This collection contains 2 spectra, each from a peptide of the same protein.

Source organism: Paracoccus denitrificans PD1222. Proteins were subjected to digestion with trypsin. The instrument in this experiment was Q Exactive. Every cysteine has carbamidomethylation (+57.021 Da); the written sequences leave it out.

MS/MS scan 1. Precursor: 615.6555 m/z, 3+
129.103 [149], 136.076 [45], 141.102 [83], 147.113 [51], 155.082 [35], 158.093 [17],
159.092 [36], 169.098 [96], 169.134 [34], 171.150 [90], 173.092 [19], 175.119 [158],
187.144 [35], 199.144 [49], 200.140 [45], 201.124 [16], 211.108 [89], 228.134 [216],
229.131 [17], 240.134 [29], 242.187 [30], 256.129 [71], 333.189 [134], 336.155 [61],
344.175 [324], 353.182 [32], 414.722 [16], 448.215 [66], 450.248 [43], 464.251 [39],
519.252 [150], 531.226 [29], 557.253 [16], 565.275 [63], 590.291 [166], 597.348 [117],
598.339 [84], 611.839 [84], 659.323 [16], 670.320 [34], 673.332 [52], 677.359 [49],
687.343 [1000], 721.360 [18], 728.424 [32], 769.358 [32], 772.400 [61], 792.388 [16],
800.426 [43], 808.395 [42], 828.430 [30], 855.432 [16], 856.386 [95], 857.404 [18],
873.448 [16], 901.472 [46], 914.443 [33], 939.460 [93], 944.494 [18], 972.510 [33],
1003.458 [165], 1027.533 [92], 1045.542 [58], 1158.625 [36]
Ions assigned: y1+ 175.119 | y3+ 333.189 | y4+ 448.215 | y5+ 519.252 | y6+ 590.291 | y7+ 687.343 | y7++ 344.175 | y8+ 800.426 | y9+ 901.472 | y10+ 972.510 | b2+ 242.187 | b6+ 673.332 | b7+ 772.400 | b8+ 873.448 | b9+ 944.494 | b10+ 1045.542 | b11+ 1158.625 | y1-NH3+ 158.093 | y2-NH3+ 229.131 | y7-NH3+ 670.320 | b8-H2O+ 855.432 | b10-H2O+ 1027.533 | PA-CO internal 141.102 | TA-H2O internal 155.082 | PA internal 169.098 | TA internal 173.092 | VT internal 201.124 | PAA internal 240.134
Interpretation: IKDGMQVTATLPAADSAR
Conf.: 0.99
Other contenders: none in contention
Apparently also in the isolation window: VQFSSAM(+15.99)GPYK [z=2] - y1+ 147.113 | b2+ 228.134 | y4+ 464.251 | y7+ 769.358 | y8+ 856.386 | y9+ 1003.458

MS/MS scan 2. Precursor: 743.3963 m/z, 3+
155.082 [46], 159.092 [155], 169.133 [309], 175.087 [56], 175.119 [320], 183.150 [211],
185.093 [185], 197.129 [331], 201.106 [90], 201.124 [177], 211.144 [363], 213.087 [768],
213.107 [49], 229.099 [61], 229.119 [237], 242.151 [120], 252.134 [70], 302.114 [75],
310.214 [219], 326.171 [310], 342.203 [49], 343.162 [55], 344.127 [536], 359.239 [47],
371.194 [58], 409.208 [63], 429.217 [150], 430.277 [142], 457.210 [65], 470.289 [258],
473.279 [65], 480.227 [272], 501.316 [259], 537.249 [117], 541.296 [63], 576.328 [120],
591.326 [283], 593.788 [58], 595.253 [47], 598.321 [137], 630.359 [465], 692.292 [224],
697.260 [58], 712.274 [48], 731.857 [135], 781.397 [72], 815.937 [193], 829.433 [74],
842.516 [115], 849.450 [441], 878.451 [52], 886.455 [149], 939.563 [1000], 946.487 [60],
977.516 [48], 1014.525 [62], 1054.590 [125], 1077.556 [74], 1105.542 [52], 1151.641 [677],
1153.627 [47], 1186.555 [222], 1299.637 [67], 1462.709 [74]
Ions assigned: y1+ 175.119 | y3+ 359.239 | y4+ 430.277 | y5+ 501.316 | y6+ 630.359 | y8+ 842.516 | y9+ 939.563 | y9++ 470.289 | y10+ 1054.590 | y11+ 1151.641 | y11++ 576.328 | y16++ 815.937 | b2+ 229.119 | b3+ 342.203 | b5+ 541.296 | b6+ 598.321 | b9+ 849.450 | b11+ 1077.556 | a2+ 201.124 | GP internal 155.082 | PV-CO internal 169.133 | PD-CO internal 185.093 | PV internal 197.129 | PD internal 213.087 | LQ internal 242.151 | GPP internal 252.134 | PVI internal 310.214 | ELQ internal 371.194 | PDPV internal 409.208 | PPGPM internal 480.227 | PGPMPD internal 595.253
Interpretation: VELQAGPPGPMPDPVIEAAIAR
Conf.: 0.99
Other contenders: none in contention
Apparently also in the isolation window: MPDLPLVYLGDNAHTPYGVR [z=3] - b2+ 229.099 | b3+ 344.127 | b4+ 457.210 | y5+ 591.326 | y7+ 829.433 | y13+ 1462.709

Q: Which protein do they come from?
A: Thiol:disulfide interchange protein DsbD N-terminal domain-containing protein (Pden_0437, A1AZ57).

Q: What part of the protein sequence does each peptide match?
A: VELQAGPPGPMPDPVIEAAIAR (137-158), IKDGMQVTATLPAADSAR (174-191).

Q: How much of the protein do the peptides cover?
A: Covered: 40 of 260 residues = 15%.